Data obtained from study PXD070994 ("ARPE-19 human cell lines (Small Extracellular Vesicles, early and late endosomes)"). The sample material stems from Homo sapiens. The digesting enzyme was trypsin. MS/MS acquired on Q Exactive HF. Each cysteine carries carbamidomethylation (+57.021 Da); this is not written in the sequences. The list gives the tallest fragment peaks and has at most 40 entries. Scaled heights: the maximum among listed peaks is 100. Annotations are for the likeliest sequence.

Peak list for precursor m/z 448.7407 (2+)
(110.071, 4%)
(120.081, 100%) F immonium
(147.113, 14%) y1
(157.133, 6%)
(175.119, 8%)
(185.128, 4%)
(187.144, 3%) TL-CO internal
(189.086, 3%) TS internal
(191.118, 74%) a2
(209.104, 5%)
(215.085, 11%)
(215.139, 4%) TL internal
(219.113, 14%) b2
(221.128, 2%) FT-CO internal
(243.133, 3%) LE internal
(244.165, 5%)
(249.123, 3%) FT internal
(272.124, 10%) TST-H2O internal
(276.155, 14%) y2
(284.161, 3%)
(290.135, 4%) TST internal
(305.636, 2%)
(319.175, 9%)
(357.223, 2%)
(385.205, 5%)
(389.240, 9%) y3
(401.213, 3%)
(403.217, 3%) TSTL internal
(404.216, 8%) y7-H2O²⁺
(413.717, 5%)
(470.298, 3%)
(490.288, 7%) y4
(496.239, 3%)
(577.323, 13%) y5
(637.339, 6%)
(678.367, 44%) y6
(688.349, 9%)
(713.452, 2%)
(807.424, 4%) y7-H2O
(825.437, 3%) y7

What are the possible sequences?
AFTSTLEK
Probability: 99%

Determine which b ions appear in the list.
b2.

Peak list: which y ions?
y1, y2, y3, y4, y5, y6 and y7.